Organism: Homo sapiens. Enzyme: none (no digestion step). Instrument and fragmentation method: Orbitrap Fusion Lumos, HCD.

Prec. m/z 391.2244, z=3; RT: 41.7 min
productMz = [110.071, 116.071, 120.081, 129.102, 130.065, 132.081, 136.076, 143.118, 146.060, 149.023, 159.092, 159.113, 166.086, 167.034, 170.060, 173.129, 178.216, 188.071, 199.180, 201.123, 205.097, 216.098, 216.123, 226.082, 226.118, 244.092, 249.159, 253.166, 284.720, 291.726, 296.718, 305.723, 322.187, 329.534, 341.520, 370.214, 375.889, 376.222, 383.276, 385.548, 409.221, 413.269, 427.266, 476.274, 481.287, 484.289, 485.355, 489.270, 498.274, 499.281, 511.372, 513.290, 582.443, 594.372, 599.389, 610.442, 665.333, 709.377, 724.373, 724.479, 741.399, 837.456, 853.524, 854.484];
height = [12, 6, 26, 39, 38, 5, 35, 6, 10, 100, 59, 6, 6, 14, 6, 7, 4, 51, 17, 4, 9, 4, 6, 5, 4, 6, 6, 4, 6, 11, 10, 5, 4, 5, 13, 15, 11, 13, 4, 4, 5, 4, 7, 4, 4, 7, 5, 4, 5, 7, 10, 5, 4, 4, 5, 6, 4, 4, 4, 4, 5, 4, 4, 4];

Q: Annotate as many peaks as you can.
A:
159.092  W immonium
199.180  a2+
205.097  y1+
296.718  b5-H2O++
305.723  b5++
383.276  b3+
385.548  prec-NH3+++
427.266  b7++
484.289  b8++
511.372  b4+
582.443  a5+
610.442  b5+
724.479  b6+
853.524  b7+

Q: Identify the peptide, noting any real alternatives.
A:
#1 LIRKVNENW (confident)